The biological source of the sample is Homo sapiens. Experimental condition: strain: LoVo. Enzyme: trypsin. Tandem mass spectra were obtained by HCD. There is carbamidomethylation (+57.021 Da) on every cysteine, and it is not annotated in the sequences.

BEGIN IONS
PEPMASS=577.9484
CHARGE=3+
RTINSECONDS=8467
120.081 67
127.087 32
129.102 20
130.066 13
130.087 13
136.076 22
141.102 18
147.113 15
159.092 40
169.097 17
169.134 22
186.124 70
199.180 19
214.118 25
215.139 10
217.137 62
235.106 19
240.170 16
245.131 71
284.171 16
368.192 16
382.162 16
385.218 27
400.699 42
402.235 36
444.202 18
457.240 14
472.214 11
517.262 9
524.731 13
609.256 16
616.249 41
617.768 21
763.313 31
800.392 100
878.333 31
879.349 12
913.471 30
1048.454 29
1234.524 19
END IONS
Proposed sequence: [Carbamyl]-NVKIWGLDFGDCHK
Confidence: confident
Elemental formula: C77H114N22O22S | Theoretical neutral mass: 1730.8199 Da | Precursor mass error: +2.0 ppm | Explained intensity: 41% | Taxon: Homo sapiens | Observed mass: 1730.823 Da | Order not shown by the fragments: N1-K3, G6-L7, G10-D11
Fragment matches: 147.113 y1, 284.171 y2, 444.202 y3, 616.249 y5, 763.313 y6, 382.162 y6(2+), 878.333 y7, 1048.454 y9, 524.731 y9(2+), 1234.524 y10, 617.768 y10(2+), 385.218 b3, 129.102 y1-18, 130.087 y1-17, 609.256 y10-17(2+), 368.192 b3-17, 472.214 int(WGLD), 120.081 immonium F, 159.092 immonium W